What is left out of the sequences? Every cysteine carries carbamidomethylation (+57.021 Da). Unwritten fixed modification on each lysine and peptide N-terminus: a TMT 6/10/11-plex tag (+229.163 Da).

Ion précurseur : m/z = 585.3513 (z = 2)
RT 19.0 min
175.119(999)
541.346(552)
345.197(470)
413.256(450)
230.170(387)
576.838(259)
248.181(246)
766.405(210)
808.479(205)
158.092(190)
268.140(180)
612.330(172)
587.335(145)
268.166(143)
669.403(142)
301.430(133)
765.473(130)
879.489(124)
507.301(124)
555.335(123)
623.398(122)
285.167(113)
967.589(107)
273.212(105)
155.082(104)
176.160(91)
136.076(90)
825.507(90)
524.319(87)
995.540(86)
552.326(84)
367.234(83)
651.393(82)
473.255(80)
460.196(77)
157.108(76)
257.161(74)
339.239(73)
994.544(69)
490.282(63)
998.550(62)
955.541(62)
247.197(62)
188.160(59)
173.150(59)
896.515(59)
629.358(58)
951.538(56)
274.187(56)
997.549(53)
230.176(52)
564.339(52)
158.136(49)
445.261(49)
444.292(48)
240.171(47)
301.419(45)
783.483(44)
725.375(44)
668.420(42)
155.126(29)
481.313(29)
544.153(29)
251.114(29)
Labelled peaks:
175.12 y1 +R
274.19 y2 +V
444.29 y4 +GL
541.35 y5 +P
825.51 y7 +QR
413.26 y7++
345.20 b1 +D
473.26 b2 +Q
629.36 b3 +R
896.52 b6 +PGL
157.11 y1-H2O
158.09 y1-NH3
257.16 y2-NH3
524.32 y5-NH3
808.48 y7-NH3
612.33 b3-NH3
766.41 b5-NH3
879.49 b6-NH3
445.26 a2
576.84 prec-NH3++
155.08 PG internal
268.17 PGL internal
285.17 QR internal
367.23 PGLV internal
230.17 cleaved tag
Suggested sequence: DQRPGLVR (near certain, 99%)
Modified residues: only the fixed ones
Calculated mass: 1168.6879 Da
Mass error: +0.1 ppm
Cleavages seen: 6 of 7
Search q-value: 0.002
From protein: Receptor-type tyrosine-protein phosphatase-like N (Ptprn, Q60673)
Organism: Mus musculus
Stretches of unproven order: G5-L6

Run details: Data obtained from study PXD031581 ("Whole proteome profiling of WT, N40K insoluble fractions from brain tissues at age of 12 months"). The sample under study is from Mus musculus. Conditions of this sample: run type: fraction series; material: hippocampus; time: 12 months of age; extract: RIPA-insoluble fraction (8 M urea, 2% SDS); tmt mix: wild type and N40K transgenic; fraction: 28. The protease here was trypsin. Fragment spectra were generated by HCD and measured on Q Exactive HF.